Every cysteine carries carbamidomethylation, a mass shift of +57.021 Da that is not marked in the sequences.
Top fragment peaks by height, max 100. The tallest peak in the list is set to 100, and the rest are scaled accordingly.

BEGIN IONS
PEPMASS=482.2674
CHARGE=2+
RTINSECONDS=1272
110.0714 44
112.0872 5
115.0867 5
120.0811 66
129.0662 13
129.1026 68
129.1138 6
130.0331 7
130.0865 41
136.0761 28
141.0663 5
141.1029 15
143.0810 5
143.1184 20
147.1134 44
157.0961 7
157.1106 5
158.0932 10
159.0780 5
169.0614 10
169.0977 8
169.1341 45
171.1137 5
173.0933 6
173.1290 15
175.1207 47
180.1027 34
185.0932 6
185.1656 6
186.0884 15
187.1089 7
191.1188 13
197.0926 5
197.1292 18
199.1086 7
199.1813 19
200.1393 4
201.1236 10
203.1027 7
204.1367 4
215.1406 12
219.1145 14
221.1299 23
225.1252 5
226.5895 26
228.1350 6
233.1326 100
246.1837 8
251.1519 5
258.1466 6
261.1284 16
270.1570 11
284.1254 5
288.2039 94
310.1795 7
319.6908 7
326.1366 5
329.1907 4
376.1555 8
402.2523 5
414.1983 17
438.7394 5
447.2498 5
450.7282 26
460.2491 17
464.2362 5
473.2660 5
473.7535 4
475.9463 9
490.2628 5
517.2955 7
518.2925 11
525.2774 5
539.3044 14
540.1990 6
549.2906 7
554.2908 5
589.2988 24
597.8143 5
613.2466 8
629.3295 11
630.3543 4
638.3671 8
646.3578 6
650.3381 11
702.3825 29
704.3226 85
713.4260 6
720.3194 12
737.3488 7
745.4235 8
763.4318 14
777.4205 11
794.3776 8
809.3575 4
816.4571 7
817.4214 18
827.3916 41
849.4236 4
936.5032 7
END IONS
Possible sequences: {"FAVQAAATGK": 0.90}
Modified residues: none
Calculated mass: 962.5185 Da
Mass error: +1.8 ppm
Explained intensity: 21%
Termini: one end was not made by the enzyme
Order not shown by the fragments: A6-T8
Matched peaks: 120.0811 (Imm-F), 129.1026 (y1-H2O), 130.0865 (y1-NH3), 147.1134 (y1), 187.1089 (y2-NH3), 191.1188 (a2), 204.1367 (y2), 219.1145 (b2), 447.2498 (y5), 473.2660 (prec-H2O++), 473.7535 (prec-NH3++), 518.2925 (y6), 629.3295 (y7-NH3), 646.3578 (y7), 745.4235 (y8), 816.4571 (y9), 817.4214 (b9)

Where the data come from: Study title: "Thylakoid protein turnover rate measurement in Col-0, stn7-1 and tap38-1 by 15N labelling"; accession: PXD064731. Sample source (organism): Arabidopsis thaliana. Digestion was done with trypsin. Instrument: Orbitrap Exploris 240 (fragmentation by HCD).